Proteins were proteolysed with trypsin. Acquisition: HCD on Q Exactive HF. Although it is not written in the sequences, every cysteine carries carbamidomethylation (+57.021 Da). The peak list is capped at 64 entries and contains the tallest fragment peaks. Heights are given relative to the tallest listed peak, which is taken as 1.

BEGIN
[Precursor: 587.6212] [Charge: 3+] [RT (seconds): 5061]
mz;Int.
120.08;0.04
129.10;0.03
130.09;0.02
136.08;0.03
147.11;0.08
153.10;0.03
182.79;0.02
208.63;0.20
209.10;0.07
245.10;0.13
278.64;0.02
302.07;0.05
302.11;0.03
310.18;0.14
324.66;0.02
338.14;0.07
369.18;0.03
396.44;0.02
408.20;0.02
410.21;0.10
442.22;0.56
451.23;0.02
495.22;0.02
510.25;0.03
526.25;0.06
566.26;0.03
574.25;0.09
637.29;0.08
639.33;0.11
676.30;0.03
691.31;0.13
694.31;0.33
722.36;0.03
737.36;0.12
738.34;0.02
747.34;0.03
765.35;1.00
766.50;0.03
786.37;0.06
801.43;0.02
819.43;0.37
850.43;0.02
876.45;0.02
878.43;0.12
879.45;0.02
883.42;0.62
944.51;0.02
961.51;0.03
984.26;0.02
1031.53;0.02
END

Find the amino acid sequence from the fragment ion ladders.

Precursor neutral mass is 1759.842 Da (m/z 587.6212, charge state 3+).

The y ions, taken from the C-terminus, build up from water plus a proton (19.018):
y1 147.11: +128.09 = K
y2 310.18: +163.07 = Y
y4 526.25: +216.07 = perhaps D + T, or E + S (order unknown)
y5 639.33: +113.08 = L/I
y6 786.37: +147.04 = M(+15.99)
y7 883.42: +97.05 = P
How far from the last y ion to MH+? 877.43 = a gap (residues unknown)

b ladder, starting at 1.007 for a proton, read from the N-terminus:
b2 209.10: +208.09 = perhaps A + H (order unknown)
b3 338.14: +129.04 = E
b4 451.23: +113.09 = L/I
b5 566.26: +115.03 = D
b6 637.29: +71.03 = A
b7 694.31: +57.02 = G
b8 765.35: +71.04 = A
b9 878.43: +113.08 = L/I

The steps fix <208.09>ELDAGALPM(ox)L<216.07>YK, where a mass stands for residues that they leave open. I and L are not distinguished.

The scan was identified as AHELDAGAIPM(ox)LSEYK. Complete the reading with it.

Gap 208.09 -> AH (208.096)
Gap 216.07 -> SE (216.075)
The whole peptide comes to 1759.845 Da, against 1759.842 measured.

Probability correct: 99%
Identified fragments: 765.35 = b(8) | 883.42 = y(7) | 442.22 = y(7)^2 | 819.43 = y(7)-CH4SO | 694.31 = b(7) | 310.18 = y(2) | 245.10 = internal PM(ox) | 878.43 = b(9) | 737.36 = a(8) | 639.33 = y(5) | 410.21 = y(7)-CH4SO^2 | 574.25 = internal PM(ox)LSE | 637.29 = b(6) | 147.11 = y(1) | 338.14 = b(3) | 209.10 = b(2) | 786.37 = y(6) | 526.25 = y(4) | 566.26 = b(5) | 747.34 = b(8)-H2O | 129.10 = y(1)-H2O | 676.30 = b(7)-H2O | 136.08 = imm. Y | 130.09 = y(1)-NH3 | 451.23 = b(4) | 495.22 = internal HELD